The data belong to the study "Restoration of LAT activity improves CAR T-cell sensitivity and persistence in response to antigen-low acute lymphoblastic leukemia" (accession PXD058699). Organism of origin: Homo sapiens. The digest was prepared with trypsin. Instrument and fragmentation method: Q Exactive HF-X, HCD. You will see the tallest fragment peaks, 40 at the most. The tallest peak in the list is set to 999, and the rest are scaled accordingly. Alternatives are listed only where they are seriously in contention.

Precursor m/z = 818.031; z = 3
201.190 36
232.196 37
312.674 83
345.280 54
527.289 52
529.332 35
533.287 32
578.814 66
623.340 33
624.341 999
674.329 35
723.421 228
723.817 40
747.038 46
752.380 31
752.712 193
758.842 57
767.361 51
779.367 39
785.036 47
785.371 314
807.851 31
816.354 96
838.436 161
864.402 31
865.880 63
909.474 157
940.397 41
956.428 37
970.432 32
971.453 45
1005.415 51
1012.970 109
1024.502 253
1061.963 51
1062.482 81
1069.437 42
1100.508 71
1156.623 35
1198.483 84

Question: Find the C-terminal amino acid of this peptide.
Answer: Arginine (R)

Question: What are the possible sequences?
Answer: K[+4.0251]VLS[+79.9663]DS[+79.9663]EDEEK[+4.0251]DADVPGTSTR[+6.0201] - 99%

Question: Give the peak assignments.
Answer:
527.289	y5
624.341	y6
312.674	y6^2
838.436	y8
909.474	y9
1024.502	y10
1156.623	y11
578.814	y11^2
232.196	b2
345.280	b3
864.402	y16-H3PO4^2
1005.415	y18-H3PO4^2
1061.963	y19-H3PO4^2
529.332	b5-H3PO4
940.397	b8-H3PO4
1069.437	b9-H3PO4
1198.483	b10-H3PO4
758.842	b13-H3PO4^2
816.354	b14-H3PO4^2
865.880	b15-H3PO4^2
785.371	precursor-H3PO4^3